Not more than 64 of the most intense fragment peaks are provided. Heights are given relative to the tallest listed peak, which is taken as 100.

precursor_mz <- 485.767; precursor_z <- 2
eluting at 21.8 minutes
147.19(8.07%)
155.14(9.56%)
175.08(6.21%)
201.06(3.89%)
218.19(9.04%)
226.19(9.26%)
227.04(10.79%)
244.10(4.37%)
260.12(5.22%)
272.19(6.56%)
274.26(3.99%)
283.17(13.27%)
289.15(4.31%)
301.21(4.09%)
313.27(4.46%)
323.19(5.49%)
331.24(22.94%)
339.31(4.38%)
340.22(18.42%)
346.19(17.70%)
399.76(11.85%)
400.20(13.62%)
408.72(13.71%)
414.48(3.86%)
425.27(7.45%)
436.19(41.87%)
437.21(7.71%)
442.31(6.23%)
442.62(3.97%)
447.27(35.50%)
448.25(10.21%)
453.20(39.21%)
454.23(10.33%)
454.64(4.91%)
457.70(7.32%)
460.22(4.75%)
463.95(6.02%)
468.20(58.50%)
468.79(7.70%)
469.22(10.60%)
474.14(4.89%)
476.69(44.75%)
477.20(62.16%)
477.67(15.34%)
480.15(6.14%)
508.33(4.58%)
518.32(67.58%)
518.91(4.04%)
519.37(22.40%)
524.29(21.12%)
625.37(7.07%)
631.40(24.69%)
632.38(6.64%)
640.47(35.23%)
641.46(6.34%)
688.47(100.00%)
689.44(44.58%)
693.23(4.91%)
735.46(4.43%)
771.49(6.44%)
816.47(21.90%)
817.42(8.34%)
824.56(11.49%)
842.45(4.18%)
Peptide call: GPQGLATGAAK (99%)
PTMs: none; Elemental formula: C41H71N13O14; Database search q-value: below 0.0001; Species: Prymnesium parvum; Measured neutral mass: 969.519 Da; Order taken from the database: G1-P2
Fragment ions: y8 688.47; y6 518.32; p-H2O++ 477.20; y8 isotope 689.44; b5 453.20; y5 447.27; y7 631.40; y9 816.47; b6 524.29; b4 340.22; y4 346.19; y9++ 408.72; b3 283.17; y9-H2O++ 399.76; b10 824.56; b5 isotope 454.23; y5 isotope 448.25; b2 155.14; y2 218.19; y9 isotope 817.42; y1 147.19; a5 425.27; b7 625.37; y7 isotope 632.38; y3-NH3 272.19; b4-NH3 323.19; b9-H2O 735.46; y3 289.15; y2-NH3 201.06

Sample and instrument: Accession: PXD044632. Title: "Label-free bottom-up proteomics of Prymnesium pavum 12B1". The analysed material came from Prymnesium parvum. Sample details: strain: 12B1; material: lyophilized cell pellet; extract: tryptic peptides (urea/SDS lysate). Protein cleavage by trypsin. Tandem mass spectra were obtained on Orbitrap Fusion by means of CID fragmentation. Fragment tolerance: 0.5 m/z.